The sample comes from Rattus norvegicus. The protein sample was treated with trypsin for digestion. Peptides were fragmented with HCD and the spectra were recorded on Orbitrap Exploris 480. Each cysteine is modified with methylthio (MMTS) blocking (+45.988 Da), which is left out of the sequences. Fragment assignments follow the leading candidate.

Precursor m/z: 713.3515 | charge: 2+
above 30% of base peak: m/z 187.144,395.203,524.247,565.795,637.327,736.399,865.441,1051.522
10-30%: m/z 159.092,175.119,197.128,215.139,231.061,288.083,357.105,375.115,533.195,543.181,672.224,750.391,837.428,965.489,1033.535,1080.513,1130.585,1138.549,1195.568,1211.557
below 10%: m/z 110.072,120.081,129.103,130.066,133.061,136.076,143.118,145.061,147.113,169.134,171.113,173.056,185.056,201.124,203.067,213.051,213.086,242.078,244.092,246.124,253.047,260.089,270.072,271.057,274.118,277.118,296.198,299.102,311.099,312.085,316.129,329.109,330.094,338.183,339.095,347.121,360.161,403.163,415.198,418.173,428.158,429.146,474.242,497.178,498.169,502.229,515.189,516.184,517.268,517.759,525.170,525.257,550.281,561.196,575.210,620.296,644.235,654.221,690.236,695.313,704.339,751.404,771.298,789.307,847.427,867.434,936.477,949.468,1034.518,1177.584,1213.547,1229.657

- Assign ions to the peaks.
  imm(F) (120.081), y1 (175.119), a2 (187.144), b2-H2O (197.128), b2 (215.139), y8-H2O²⁺ (474.242), y4 (550.281), precursor-H2O²⁺ (704.339), y6 (750.391), y7 (837.428), y8 (965.489), y9 (1080.513), y10 (1211.557)

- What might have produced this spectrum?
  TIMDQSISPFMR
Posterior probability: 99%

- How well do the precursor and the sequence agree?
  With a calculated m/z of 713.3469, the error comes to +6.5 ppm.

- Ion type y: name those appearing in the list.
  y1, y4, y6, y7, y8, y9 and y10.